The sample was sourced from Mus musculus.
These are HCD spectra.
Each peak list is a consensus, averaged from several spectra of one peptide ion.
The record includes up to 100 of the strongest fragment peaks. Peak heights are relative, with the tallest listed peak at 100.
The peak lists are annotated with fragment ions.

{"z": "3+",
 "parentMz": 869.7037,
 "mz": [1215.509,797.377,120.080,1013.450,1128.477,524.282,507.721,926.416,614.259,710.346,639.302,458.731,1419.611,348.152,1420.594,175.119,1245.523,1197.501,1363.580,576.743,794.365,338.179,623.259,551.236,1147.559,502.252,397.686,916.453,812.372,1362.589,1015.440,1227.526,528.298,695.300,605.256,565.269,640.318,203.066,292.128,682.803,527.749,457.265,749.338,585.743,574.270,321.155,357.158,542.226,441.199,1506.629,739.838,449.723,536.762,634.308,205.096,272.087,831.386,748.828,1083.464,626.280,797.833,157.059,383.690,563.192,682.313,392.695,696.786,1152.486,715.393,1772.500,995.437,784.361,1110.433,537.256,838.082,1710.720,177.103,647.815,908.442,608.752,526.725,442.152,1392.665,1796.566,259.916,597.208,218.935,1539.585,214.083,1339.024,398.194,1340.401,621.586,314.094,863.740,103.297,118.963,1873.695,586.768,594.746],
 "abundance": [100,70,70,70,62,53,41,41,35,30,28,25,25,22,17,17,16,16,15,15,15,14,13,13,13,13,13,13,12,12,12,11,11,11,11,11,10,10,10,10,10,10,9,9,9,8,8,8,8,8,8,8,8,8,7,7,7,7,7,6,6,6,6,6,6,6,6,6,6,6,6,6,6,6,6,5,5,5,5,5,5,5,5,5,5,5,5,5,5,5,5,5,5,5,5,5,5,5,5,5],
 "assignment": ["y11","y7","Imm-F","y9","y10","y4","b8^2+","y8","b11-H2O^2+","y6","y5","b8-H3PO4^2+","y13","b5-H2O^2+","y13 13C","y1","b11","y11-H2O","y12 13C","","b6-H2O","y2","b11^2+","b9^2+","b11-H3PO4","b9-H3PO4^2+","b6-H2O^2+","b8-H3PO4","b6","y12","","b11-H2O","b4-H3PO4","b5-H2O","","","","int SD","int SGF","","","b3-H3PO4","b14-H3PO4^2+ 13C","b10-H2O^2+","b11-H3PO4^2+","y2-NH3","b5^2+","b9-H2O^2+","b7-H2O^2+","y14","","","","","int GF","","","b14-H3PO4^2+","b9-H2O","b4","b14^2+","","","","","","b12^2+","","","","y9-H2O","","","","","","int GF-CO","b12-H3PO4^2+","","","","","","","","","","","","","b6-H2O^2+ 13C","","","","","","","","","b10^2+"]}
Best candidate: [iTRAQ4plex]-RS[Phospho]SASVSDSSGFSDSESADSVYR
Conf.: toss-up, 55%
Other possibilities: [iTRAQ4plex]-RSS[Phospho]ASVSDSSGFSDSESADSVYR [toss-up, 40%]
Too few site-determining ions to place the modification firmly.
Taxon: Mus musculus